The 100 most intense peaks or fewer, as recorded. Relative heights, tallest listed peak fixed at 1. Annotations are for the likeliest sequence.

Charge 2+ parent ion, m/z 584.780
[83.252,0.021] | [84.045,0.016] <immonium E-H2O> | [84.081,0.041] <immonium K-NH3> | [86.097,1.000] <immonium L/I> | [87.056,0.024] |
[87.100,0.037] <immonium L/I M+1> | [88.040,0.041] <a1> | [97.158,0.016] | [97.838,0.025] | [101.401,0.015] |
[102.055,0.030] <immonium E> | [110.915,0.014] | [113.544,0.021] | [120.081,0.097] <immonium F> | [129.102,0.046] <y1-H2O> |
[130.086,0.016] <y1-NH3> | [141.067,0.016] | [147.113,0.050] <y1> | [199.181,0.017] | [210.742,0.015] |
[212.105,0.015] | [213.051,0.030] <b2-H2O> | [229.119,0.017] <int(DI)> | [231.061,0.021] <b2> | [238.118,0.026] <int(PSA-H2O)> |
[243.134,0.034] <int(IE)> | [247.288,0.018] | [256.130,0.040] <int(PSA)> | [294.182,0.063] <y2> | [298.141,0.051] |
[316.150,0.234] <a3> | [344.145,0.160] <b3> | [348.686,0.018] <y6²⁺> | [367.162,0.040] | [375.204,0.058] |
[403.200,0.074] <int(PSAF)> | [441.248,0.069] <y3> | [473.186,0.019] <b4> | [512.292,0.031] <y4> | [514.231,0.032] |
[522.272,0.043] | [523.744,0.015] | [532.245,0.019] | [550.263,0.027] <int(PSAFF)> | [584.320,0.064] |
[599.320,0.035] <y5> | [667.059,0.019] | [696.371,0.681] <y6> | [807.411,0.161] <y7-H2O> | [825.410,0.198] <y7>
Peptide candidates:
- [Formyl]-SDIEPSAFFK, probability 80%
- S[Formyl]DIEPSAFFK, probability 10%
Protein's organism: Flavobacterium johnsoniae

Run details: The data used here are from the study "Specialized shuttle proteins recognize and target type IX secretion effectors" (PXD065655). Sample from Flavobacterium johnsoniae. Sample conditions: strain: CJ1827 (streptomycin-resistant derivative of ATCC 17061); material: cell lysate; medium: Casitone Yeast Extract (CYE); extract: anti-GFP co-immunoprecipitation after DSSO cross-linking. Protease for the digest: trypsin. The peptides were measured on Q Exactive Plus. Charge deconvolution was applied to those fragments whose charge was readable.